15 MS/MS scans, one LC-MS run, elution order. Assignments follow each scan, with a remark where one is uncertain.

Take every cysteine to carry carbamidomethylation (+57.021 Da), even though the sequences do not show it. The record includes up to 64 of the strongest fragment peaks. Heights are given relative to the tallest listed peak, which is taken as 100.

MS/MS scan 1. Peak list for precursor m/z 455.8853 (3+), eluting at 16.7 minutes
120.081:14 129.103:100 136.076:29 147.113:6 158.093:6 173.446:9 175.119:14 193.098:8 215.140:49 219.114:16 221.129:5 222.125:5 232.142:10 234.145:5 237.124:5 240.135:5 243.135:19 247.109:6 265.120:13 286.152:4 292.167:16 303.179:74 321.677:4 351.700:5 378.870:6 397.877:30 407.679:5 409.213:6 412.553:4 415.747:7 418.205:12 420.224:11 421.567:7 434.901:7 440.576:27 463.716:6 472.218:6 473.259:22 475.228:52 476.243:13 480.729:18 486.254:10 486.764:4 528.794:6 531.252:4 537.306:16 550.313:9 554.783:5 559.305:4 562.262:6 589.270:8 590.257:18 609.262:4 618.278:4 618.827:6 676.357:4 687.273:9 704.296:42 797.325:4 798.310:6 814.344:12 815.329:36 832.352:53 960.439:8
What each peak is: 175.119 -> y_1 +R, 232.142 -> y_2 +G, 303.179 -> y_3 +A, 418.205 -> y_4 +D, 475.228 -> y_5 +G, 590.257 -> y_6 +N(+0.98), 704.296 -> y_7 +N, 832.352 -> y_8 +Q, 480.729 -> y_9++ +K, 562.262 -> y_10++ +Y, 243.135 -> b_2 +LE, 158.093 -> y_1-NH3, 286.152 -> y_3-NH3, 687.273 -> y_7-NH3, 814.344 -> y_8-H2O, 815.329 -> y_8-NH3, 407.679 -> y_8-H2O++, 472.218 -> y_9-NH3++, 215.140 -> a_2, 292.167 -> internal YK, 420.224 -> internal YKQ, 136.076 -> imm. Y
Peptide candidates: {"LEYKQNN(+0.98)GDAGR": 0.95}
Modified residues: deamidation on N7
Molecular formula: C56H88N18O22
Calculated monoisotopic mass: 1364.6321 Da
Taxon: Fusobacterium nucleatum

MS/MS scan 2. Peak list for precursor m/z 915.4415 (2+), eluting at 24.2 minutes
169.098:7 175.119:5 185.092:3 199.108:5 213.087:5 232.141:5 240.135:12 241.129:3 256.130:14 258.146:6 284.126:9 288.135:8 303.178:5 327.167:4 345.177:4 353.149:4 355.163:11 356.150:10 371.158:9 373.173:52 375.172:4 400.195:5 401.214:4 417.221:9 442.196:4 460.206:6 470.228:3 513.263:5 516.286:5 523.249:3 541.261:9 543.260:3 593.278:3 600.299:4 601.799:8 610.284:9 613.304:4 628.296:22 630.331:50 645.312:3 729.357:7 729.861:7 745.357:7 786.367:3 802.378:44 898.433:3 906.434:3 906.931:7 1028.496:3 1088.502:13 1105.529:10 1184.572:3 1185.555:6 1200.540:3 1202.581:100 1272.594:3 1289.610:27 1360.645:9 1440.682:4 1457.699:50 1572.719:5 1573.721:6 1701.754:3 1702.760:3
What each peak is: 175.119 -> y_1 +R, 232.141 -> y_2 +G, 303.178 -> y_3 +A, 417.221 -> y_4 +N, 516.286 -> y_5 +V, 630.331 -> y_6 +N, 745.357 -> y_7 +D, 802.378 -> y_8 +G, 1105.529 -> y_10 +W(+3.99)L, 1202.581 -> y_11 +P, 601.799 -> y_11++, 1289.610 -> y_12 +S, 645.312 -> y_12++, 1360.645 -> y_13 +A, 1457.699 -> y_14 +P, 729.357 -> y_14++, 1572.719 -> y_15 +D, 1701.754 -> y_16 +E, 258.146 -> b_2 +KE, 373.173 -> b_3 +D, 470.228 -> b_4 +P, 541.261 -> b_5 +A, 628.296 -> b_6 +S, 1028.496 -> b_9 +PW(+3.99)L, 543.260 -> b_10++ +G, 1200.540 -> b_11 +D, 400.195 -> y_4-NH3, 613.304 -> y_6-NH3, 898.433 -> y_9-NH3, 1088.502 -> y_10-NH3, 1184.572 -> y_11-H2O, 1185.555 -> y_11-NH3, 593.278 -> y_11-NH3++, 1272.594 -> y_12-NH3, 1440.682 -> y_14-NH3, 240.135 -> b_2-H2O, 355.163 -> b_3-H2O, 356.150 -> b_3-NH3, 523.249 -> b_5-H2O, 610.284 -> b_6-H2O, 345.177 -> a_3, 513.263 -> a_5, 600.299 -> a_6, 906.434 -> precursor-H2O++, 906.931 -> precursor-NH3++, 169.098 -> internal PA, 185.092 -> internal SP, 213.087 -> internal DP, 256.130 -> internal PAS, 284.126 -> internal DPA, 288.135 -> internal PW(+3.99), 371.158 -> internal DPAS, 401.214 -> internal PW(+3.99)L, 729.861 -> y_14++ isotope, 1573.721 -> y_15 isotope, 1702.760 -> y_16 isotope
Peptide candidates: {"KEDPASPW(+3.99)LGDNVNAGR": 0.90}
Modified residues: oxidation to kynurenine on W8
Molecular formula: C77H120N24O28
Calculated monoisotopic mass: 1828.8704 Da
Taxon: Fusobacterium nucleatum

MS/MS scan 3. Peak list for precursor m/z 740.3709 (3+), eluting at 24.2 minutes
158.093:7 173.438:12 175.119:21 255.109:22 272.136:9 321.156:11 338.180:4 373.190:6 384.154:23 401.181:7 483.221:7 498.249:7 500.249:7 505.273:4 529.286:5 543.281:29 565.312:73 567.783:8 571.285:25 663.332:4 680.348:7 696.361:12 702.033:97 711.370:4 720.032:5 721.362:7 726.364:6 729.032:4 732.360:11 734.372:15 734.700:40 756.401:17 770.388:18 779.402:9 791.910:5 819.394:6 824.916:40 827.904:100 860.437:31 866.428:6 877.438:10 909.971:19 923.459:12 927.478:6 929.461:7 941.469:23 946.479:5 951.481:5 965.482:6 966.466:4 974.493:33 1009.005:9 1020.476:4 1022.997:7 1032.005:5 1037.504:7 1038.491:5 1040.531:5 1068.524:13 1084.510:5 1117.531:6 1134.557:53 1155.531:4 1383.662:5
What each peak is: 175.119 -> y_1 +R, 338.180 -> y_2 +Y, 565.312 -> y_4 +VQ, 680.348 -> y_5 +D, 779.402 -> y_6 +V, 923.459 -> y_8 +GS, 1037.504 -> y_9 +N, 1134.557 -> y_10 +P, 567.783 -> y_10++, 824.916 -> y_14++, 860.437 -> y_15++ +A, 909.971 -> y_16++ +V, 974.493 -> y_17++ +E, 702.033 -> y_18+++ +R, 272.136 -> b_2 +DR, 401.181 -> b_3 +E, 500.249 -> b_4 +V, 571.285 -> b_5 +A, 929.461 -> b_8 +PAW(+3.99), 543.281 -> b_9++ +R, 770.388 -> b_14++, 827.904 -> b_15++ +D, 877.438 -> b_16++ +V, 941.469 -> b_17++ +Q, 1022.997 -> b_18++ +Y, 158.093 -> y_1-NH3, 321.156 -> y_2-NH3, 1020.476 -> y_9-NH3, 1117.531 -> y_10-NH3, 732.360 -> y_12-NH3++, 965.482 -> y_17-H2O++, 255.109 -> b_2-NH3, 384.154 -> b_3-NH3, 483.221 -> b_4-NH3, 721.362 -> b_7-H2O, 1068.524 -> b_9-NH3, 819.394 -> b_15-NH3++, 734.372 -> precursor-H2O+++, 734.700 -> precursor-NH3+++
Peptide candidates: {"DREVAPAW(+3.99)RPNGSVDVQYR": 0.85}
Modified residues: oxidation to kynurenine on W8
Molecular formula: C95H147N31O31
Calculated monoisotopic mass: 2218.0879 Da
Taxon: Fusobacterium nucleatum

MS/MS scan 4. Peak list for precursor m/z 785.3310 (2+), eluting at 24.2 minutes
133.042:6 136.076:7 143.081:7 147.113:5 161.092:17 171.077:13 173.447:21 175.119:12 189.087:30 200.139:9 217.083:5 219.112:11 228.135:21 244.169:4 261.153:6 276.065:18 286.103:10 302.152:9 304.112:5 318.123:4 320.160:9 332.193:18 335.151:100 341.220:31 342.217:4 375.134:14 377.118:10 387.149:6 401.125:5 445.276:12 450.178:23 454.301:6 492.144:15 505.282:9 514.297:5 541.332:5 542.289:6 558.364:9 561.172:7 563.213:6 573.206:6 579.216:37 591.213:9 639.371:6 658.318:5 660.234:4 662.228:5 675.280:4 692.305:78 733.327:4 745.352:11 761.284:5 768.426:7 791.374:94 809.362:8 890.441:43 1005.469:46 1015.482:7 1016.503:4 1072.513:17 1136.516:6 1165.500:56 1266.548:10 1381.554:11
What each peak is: 175.119 -> y_1 +R, 335.151 -> y_2 +C, 450.178 -> y_3 +D, 579.216 -> y_4 +E, 692.305 -> y_5 +L, 791.374 -> y_6 +V, 890.441 -> y_7 +V, 1005.469 -> y_8 +D, 1165.500 -> y_9 +C, 1266.548 -> y_10 +T, 189.087 -> b_2 +TS, 304.112 -> b_3 +N(+0.98), 318.123 -> y_2-NH3, 675.280 -> y_5-NH3, 171.077 -> b_2-H2O, 286.103 -> b_3-H2O, 387.149 -> b_4-H2O, 761.284 -> b_7-H2O, 161.092 -> a_2, 217.083 -> internal N(+0.98)T, 276.065 -> internal CD, 375.134 -> internal CDV, 492.144 -> internal N(+0.98)TCD, 133.042 -> imm. C(cam)
Peptide candidates: {"TSN(+0.98)TCDVVLEDCR": 0.99}
Modified residues: deamidation on N3
Molecular formula: C60H100N18O27S2
Calculated monoisotopic mass: 1568.6447 Da
Taxon: Fusobacterium nucleatum

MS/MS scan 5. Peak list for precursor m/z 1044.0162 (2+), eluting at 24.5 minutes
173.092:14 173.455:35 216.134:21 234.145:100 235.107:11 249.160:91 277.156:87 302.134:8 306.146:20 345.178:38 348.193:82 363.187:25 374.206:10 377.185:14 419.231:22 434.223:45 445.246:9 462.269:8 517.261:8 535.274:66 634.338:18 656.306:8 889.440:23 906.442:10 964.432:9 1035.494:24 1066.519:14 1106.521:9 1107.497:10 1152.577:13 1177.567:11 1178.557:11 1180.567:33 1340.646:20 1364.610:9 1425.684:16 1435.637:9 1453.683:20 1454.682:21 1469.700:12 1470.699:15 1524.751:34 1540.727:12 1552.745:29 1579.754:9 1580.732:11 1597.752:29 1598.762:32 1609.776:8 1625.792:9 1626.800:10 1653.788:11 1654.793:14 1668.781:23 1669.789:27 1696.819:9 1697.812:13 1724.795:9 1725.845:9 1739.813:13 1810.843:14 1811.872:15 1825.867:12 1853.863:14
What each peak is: 234.145 -> y_2 +SK, 363.187 -> y_3 +E, 434.223 -> y_4 +A, 535.274 -> y_5 +T, 634.338 -> y_6 +V, 1177.567 -> y_10, 1340.646 -> y_11 +Y, 1469.700 -> y_12 +E, 1540.727 -> y_13 +A, 1597.752 -> y_14 +G, 1668.781 -> y_15 +A, 1739.813 -> y_16 +A, 1810.843 -> y_17 +A, 277.156 -> b_2 +LY, 348.193 -> b_3 +A, 419.231 -> b_4 +A, 1066.519 -> b_10, 1180.567 -> b_11 +N, 1453.683 -> b_13 +W(+15.99)A, 1552.745 -> b_14 +V, 1653.788 -> b_15 +T, 1853.863 -> b_17 +AE, 216.134 -> y_2-H2O, 345.178 -> y_3-H2O, 517.261 -> y_5-H2O, 889.440 -> y_8-H2O, 1579.754 -> y_14-H2O, 1580.732 -> y_14-NH3, 1364.610 -> b_12-H2O, 249.160 -> a_2, 1152.577 -> a_11, 1425.684 -> a_13, 1524.751 -> a_14, 1625.792 -> a_15, 1825.867 -> a_17, 1035.494 -> precursor-NH3++, 173.092 -> internal TA, 235.107 -> internal YA, 302.134 -> internal TAE, 1454.682 -> b_13 isotope, 1470.699 -> y_12 isotope, 1598.762 -> y_14 isotope, 1626.800 -> a_15 isotope, 1654.793 -> b_15 isotope, 1669.789 -> y_15 isotope
Peptide candidates: {"LYAAAGAEYRNW(+15.99)AVTAESK": 0.75}

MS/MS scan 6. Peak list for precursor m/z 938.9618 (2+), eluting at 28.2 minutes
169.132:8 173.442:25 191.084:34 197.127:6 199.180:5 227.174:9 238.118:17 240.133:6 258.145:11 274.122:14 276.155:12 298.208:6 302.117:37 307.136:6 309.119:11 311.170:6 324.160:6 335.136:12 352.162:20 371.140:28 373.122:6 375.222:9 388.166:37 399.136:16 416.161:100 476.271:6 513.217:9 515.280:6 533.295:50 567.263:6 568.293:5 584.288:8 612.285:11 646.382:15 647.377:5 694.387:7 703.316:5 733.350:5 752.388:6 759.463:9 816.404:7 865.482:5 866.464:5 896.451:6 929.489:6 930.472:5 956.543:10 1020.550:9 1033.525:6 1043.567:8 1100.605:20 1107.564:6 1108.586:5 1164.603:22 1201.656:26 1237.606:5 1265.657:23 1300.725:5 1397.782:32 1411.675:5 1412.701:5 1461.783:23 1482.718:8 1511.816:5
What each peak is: 276.155 -> y_2 +EK, 375.222 -> y_3 +V, 476.271 -> y_4 +T, 533.295 -> y_5 +G, 646.382 -> y_6 +I, 759.463 -> y_7 +L, 1020.550 -> y_10 +GGM(+15.99), 1107.564 -> y_11 +S, 1164.603 -> y_12 +G, 1265.657 -> y_13 +T, 1461.783 -> y_15 +PV, 302.117 -> b_2 +(+42.01)-MQ, 416.161 -> b_3 +N, 513.217 -> b_4 +P, 612.285 -> b_5 +V, 258.145 -> y_2-H2O, 515.280 -> y_5-H2O, 956.543 -> y_10-CH4SO, 1100.605 -> y_12-CH4SO, 1511.816 -> y_16-CH4SO, 399.136 -> b_3-NH3, 274.122 -> a_2, 388.166 -> a_3, 584.288 -> a_5, 197.127 -> internal PV
Peptide candidates: {"(+42.01)-MQNPVTGSGGM(+15.99)LIGTVEK": 0.85}
Modified residues: acetylation on the N-terminus and oxidation on M11
Molecular formula: C78H133N21O28S2
Calculated monoisotopic mass: 1875.9070 Da
Taxon: Fusobacterium nucleatum

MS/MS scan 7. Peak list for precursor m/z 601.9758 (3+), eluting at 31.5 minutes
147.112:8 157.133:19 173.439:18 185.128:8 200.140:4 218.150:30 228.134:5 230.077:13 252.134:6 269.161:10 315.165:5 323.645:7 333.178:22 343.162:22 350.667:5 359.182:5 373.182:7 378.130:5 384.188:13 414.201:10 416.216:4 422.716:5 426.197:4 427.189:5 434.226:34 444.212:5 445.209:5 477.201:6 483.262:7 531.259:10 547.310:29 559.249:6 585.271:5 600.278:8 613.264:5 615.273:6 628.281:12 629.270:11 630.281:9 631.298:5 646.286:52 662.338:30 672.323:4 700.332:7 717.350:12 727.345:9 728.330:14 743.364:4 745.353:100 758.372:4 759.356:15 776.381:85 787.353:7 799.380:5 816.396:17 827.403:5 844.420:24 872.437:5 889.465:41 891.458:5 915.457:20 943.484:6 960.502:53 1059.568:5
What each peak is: 147.112 -> y_1 +K, 218.150 -> y_2 +A, 333.178 -> y_3 +D, 434.226 -> y_4 +T, 547.310 -> y_5 +L, 662.338 -> y_6 +D, 776.381 -> y_7 +N, 889.465 -> y_8 +I, 960.502 -> y_9 +A, 1059.568 -> y_10 +V, 269.161 -> b_2 +(+26.02)-NK, 384.188 -> b_3 +D, 531.259 -> b_4 +F, 646.286 -> b_5 +D, 323.645 -> b_5++, 745.353 -> b_6 +V, 373.182 -> b_6++, 844.420 -> b_7 +V, 422.716 -> b_7++, 915.457 -> b_8 +A, 200.140 -> y_2-H2O, 315.165 -> y_3-H2O, 416.216 -> y_4-H2O, 758.372 -> y_7-H2O, 759.356 -> y_7-NH3, 872.437 -> y_8-NH3, 943.484 -> y_9-NH3, 252.134 -> b_2-NH3, 628.281 -> b_5-H2O, 727.345 -> b_6-H2O, 728.330 -> b_6-NH3, 827.403 -> b_7-NH3, 414.201 -> b_7-NH3++, 157.133 -> internal AI-CO, 185.128 -> internal AI, 228.134 -> internal IN, 230.077 -> internal ND, 343.162 -> internal IND, 378.130 -> internal DFD, 444.212 -> internal NDLT, 477.201 -> internal DFDV
Peptide candidates: {"(+26.02)-NKDFDVVAINDLTDAK": 0.85}
Modified residues: an acetaldehyde adduct on the N-terminus
Calculated monoisotopic mass: 1802.9050 Da
Taxon: Fusobacterium nucleatum

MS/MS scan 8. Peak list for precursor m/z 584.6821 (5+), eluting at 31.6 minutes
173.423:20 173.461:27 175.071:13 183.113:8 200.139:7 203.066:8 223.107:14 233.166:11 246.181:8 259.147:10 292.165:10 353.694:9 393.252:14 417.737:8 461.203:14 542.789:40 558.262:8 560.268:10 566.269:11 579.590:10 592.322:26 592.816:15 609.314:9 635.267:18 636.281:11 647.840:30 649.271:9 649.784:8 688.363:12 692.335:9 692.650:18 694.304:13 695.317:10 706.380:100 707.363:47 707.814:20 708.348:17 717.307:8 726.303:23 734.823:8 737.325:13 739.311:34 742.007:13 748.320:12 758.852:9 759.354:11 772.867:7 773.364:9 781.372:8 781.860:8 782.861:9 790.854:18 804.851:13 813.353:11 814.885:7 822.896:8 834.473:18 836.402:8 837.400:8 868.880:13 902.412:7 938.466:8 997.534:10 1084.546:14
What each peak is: 246.181 -> y_2 +VK, 393.252 -> y_3 +F, 609.314 -> y_5 +TD, 706.380 -> y_6 +P, 353.694 -> y_6++, 834.473 -> y_7 +K, 417.737 -> y_7++, 997.534 -> y_8 +Y, 542.789 -> y_9++ +S, 592.322 -> y_10++ +V, 203.066 -> b_2 +DS, 223.107 -> b_4++ +NK, 748.320 -> b_12++, 804.851 -> b_13++ +L, 868.880 -> b_14++ +Q, 688.363 -> y_6-H2O, 647.840 -> y_11-NH3++, 739.311 -> b_12-H2O++, 175.071 -> a_2, 292.165 -> internal KY, 461.203 -> internal PTDF, 560.268 -> internal PTDFV
Peptide candidates: {"DSNKYEVYM(+15.99)LPTLQVSYKPTDFVK with a calcium ion in place of two protons (+37.947 Da); the site is not settled": 0.85}
Taxon: Fusobacterium nucleatum

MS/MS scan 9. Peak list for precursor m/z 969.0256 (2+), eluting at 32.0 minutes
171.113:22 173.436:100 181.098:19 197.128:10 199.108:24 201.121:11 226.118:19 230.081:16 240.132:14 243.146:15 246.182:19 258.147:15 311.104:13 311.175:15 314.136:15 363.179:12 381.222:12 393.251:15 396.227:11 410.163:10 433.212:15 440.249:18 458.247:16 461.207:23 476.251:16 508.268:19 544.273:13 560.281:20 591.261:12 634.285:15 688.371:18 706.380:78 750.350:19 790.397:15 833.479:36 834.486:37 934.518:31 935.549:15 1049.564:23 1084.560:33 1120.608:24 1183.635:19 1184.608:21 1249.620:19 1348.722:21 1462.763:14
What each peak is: 833.479 -> y_8, 934.518 -> y_9 +T, 1049.564 -> y_10 +N(+0.98), 1120.608 -> y_11 +A, 1249.620 -> y_12 +E, 1348.722 -> y_13 +V, 171.113 -> b_2 +GI, 258.147 -> b_3 +S, 476.251 -> b_5 +AF, 240.132 -> b_3-H2O, 311.175 -> b_4-H2O, 458.247 -> b_5-H2O, 314.136 -> internal N(+0.98)TP, 834.486 -> y_8 isotope
Peptide candidates: {"GISAFIVEAN(+0.98)TPGFSIGKK": 0.40}

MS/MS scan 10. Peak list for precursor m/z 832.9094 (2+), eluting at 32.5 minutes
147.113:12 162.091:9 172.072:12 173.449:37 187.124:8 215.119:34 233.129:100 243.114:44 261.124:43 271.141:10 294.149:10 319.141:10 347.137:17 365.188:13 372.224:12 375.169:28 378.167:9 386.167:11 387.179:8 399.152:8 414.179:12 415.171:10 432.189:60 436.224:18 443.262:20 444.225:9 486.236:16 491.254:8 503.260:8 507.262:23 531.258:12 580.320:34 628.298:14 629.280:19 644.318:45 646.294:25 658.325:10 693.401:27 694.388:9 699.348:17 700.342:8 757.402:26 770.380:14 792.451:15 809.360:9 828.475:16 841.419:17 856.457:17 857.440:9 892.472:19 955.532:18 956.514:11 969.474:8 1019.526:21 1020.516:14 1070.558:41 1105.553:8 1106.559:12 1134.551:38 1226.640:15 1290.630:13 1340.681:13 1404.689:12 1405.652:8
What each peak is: 147.113 -> y_1 +K, 294.149 -> y_2 +M(+15.99), 365.188 -> y_3 +A, 436.224 -> y_4 +A, 507.262 -> y_5 +A, 644.318 -> y_6 +H, 757.402 -> y_7 +I, 856.457 -> y_8 +V, 1019.526 -> y_9 +Y, 1134.551 -> y_10 +D, 1290.630 -> y_12 +GV, 1404.689 -> y_13 +N, 261.124 -> b_2 +(+42.01)-AF, 375.169 -> b_3 +N, 432.189 -> b_4 +G, 531.258 -> b_5 +V, 646.294 -> b_6 +D, 809.360 -> b_7 +Y, 372.224 -> y_4-CH4SO, 443.262 -> y_5-CH4SO, 580.320 -> y_6-CH4SO, 693.401 -> y_7-CH4SO, 955.532 -> y_9-CH4SO, 243.114 -> b_2-H2O, 414.179 -> b_4-H2O, 233.129 -> a_2, 503.260 -> a_5, 172.072 -> internal NG, 271.141 -> internal NGV, 319.141 -> internal FNG, 378.167 -> internal VDY, 386.167 -> internal NGVD, 491.254 -> internal DYVI
Peptide candidates: {"(+42.01)-AFNGVDYVIHAAAM(+15.99)K": 0.85}
Modified residues: acetylation on the N-terminus and oxidation on M14
Molecular formula: C75H113N19O22S
Calculated monoisotopic mass: 1663.8028 Da
Taxon: Fusobacterium nucleatum

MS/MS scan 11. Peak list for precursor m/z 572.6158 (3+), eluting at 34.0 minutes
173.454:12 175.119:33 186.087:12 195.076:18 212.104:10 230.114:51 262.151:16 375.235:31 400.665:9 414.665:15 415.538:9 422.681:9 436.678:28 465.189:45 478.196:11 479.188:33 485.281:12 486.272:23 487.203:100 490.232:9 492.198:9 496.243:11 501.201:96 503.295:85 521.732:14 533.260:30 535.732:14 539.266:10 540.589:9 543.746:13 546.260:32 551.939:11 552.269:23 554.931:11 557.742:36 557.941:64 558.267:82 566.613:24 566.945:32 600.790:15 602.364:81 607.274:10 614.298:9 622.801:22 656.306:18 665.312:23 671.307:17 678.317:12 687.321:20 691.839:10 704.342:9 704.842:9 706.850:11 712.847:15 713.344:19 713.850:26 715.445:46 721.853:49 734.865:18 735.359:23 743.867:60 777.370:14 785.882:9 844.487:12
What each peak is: 175.119 -> y_1 +R, 262.151 -> y_2 +S, 375.235 -> y_3 +L, 503.295 -> y_4 +Q, 602.364 -> y_5 +V, 715.445 -> y_6 +L, 622.801 -> y_10++, 687.321 -> y_11++ +E, 743.867 -> y_12++ +L, 496.243 -> y_12+++, 230.114 -> b_2 +TQ, 485.281 -> y_4-H2O, 486.272 -> y_4-NH3, 490.232 -> y_8-NH3++, 678.317 -> y_11-H2O++, 734.865 -> y_12-H2O++, 212.104 -> b_2-H2O, 566.613 -> precursor-H2O+++, 566.945 -> precursor-H2O+++ isotope
Peptide candidates: {"TQLETFNELVQLSR and a calcium ion in place of two protons (+37.947 Da), position not fixed by the fragments": 0.90}
Taxon: Fusobacterium nucleatum

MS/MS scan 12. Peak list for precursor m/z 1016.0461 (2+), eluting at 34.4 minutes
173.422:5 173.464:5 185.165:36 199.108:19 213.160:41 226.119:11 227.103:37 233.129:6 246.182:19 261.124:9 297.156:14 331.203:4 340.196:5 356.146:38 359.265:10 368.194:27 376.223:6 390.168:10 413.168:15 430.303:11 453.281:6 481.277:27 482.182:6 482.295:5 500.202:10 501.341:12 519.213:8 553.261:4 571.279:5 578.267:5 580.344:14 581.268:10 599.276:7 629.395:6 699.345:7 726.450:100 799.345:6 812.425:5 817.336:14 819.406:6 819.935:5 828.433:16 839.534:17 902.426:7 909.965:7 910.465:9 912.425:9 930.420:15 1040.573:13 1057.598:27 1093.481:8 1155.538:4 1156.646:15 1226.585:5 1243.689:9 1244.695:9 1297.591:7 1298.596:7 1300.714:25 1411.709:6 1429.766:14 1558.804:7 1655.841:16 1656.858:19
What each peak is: 246.182 -> y_2 +VK, 359.265 -> y_3 +I, 430.303 -> y_4 +A, 501.341 -> y_5 +A, 629.395 -> y_7 +GA, 726.450 -> y_8 +P, 839.534 -> y_9 +L, 1057.598 -> y_10 +W(+31.99), 1243.689 -> y_12 +SV, 1300.714 -> y_13 +G, 1429.766 -> y_14 +E, 1558.804 -> y_15 +E, 1655.841 -> y_16 +P, 828.433 -> y_16++, 909.965 -> y_17++ +Y, 213.160 -> b_2 +LV, 376.223 -> b_3 +Y, 1040.573 -> y_10-NH3, 185.165 -> a_2, 199.108 -> internal PE-CO, 226.119 -> internal PGA, 227.103 -> internal PE, 233.129 -> internal YP-CO, 261.124 -> internal YP, 297.156 -> internal PGAA, 356.146 -> internal PEE, 368.194 -> internal PGAAA, 390.168 -> internal YPE, 413.168 -> internal PEEG, 481.277 -> internal PGAAAI, 910.465 -> y_17++ isotope, 1244.695 -> y_12 isotope, 1656.858 -> y_16 isotope
Peptide candidates: {"LVYPEEGSVW(+31.99)LPGAAAIVK": 0.90}
Modified residues: dioxidation on W10
Molecular formula: C95H147N21O28
Calculated monoisotopic mass: 2030.0724 Da
Taxon: Fusobacterium nucleatum

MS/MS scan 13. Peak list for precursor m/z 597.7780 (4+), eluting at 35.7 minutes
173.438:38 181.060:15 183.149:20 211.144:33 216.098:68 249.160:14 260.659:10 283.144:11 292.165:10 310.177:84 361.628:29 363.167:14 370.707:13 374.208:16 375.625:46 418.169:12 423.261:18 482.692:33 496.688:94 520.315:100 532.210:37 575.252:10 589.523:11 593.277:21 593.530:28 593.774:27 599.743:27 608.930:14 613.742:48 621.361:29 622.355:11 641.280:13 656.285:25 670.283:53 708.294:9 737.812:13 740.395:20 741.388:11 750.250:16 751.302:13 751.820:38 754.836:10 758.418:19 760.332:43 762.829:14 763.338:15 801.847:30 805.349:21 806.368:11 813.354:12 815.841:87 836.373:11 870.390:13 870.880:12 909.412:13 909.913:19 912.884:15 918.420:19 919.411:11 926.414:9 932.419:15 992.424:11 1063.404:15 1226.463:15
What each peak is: 310.177 -> y_2 +YK, 423.261 -> y_3 +L, 520.315 -> y_4 +P, 260.659 -> y_4++, 621.361 -> y_5 +T, 758.418 -> y_6 +H, 216.098 -> b_2 +SQ, 363.167 -> b_3 +F, 1063.404 -> b_9, 1226.463 -> b_10 +Y, 292.165 -> y_2-H2O, 741.388 -> y_6-NH3, 370.707 -> y_6-H2O++, 593.277 -> precursor-H2O++++, 374.208 -> internal PLY, 593.530 -> precursor-H2O++++ isotope
Peptide candidates: {"SQFYGEIEAYLYQHTPLYK and a calcium ion in place of two protons (+37.947 Da), position not fixed by the fragments": 0.90}
Taxon: Fusobacterium nucleatum

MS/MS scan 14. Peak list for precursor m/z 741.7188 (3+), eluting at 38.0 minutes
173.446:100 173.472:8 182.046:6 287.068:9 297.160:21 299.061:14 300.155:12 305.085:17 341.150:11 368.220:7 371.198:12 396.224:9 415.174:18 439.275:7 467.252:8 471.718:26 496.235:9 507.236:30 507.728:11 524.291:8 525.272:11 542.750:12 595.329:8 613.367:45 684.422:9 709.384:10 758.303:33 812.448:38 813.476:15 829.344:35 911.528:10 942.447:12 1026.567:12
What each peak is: 613.367 -> y_6, 812.448 -> y_9 +AGA, 911.528 -> y_10 +V, 1026.567 -> y_11 +D, 305.085 -> b_2 +(+42.01)-DM(+15.99), 758.303 -> b_6, 829.344 -> b_7 +A, 287.068 -> b_2-H2O, 300.155 -> internal ALD, 396.224 -> internal PAQV
Peptide candidates: {"(+42.01)-DM(+15.99)PENLALAALDVAGAPAQVAK": 0.35}

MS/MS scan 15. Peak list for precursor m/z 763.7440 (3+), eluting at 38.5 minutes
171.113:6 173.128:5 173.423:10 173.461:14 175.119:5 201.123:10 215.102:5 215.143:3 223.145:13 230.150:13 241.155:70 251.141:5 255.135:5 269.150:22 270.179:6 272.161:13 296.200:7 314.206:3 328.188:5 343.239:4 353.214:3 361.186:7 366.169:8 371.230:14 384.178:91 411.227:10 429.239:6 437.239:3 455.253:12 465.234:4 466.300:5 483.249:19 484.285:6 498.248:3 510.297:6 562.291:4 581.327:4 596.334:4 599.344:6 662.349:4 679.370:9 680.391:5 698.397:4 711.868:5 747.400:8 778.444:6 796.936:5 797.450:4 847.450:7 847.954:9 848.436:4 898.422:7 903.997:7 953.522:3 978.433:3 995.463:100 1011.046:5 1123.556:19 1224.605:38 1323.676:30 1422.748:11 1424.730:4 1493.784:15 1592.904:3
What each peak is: 175.119 -> y_1 +R, 361.186 -> y_3 +GE, 898.422 -> y_7, 995.463 -> y_8 +P, 1123.556 -> y_9 +K, 562.291 -> y_9++, 1224.605 -> y_10 +T, 1323.676 -> y_11 +V, 662.349 -> y_11++, 1422.748 -> y_12 +V, 711.868 -> y_12++, 1493.784 -> y_13 +A, 747.400 -> y_13++, 796.936 -> y_14++ +V, 847.450 -> y_15++ +T, 903.997 -> y_16++ +L, 953.522 -> y_17++ +V, 1011.046 -> y_18++ +D, 269.150 -> b_2 +(+26.02)-EL, 384.178 -> b_3 +D, 483.249 -> b_4 +V, 596.334 -> b_5 +L, 978.433 -> y_8-NH3, 251.141 -> b_2-H2O, 366.169 -> b_3-H2O, 465.234 -> b_4-H2O, 679.370 -> b_6-H2O, 778.444 -> b_7-H2O, 241.155 -> a_2, 455.253 -> a_4, 171.113 -> internal VA, 173.128 -> internal TV-CO, 201.123 -> internal TV, 215.102 -> internal DV, 230.150 -> internal TK, 272.161 -> internal TVA, 328.188 -> internal LDV, 371.230 -> internal TVAV, 429.239 -> internal DVLT, 847.954 -> y_15++ isotope
Peptide candidates: {"(+26.02)-ELDVLTVAVVTKPFNFEGER": 0.80}

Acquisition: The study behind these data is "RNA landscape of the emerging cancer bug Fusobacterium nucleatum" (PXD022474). The biological material was derived from Fusobacterium nucleatum subsp. nucleatum ATCC 23726. The study maps the RNA landscape of Fusobacterium nucleatum and tests the regulatory sRNA FoxI by proteomics. Total protein or outer membrane fractions were analysed from bacteria carrying an empty vector, a FoxI overexpression plasmid, or a plasmid expressing the mutant FoxI-3C, with a gel region of interest analysed. Sample details: strain: ATCC 23726. Digestion of the proteins employed trypsin. Acquired on Orbitrap Fusion with HCD.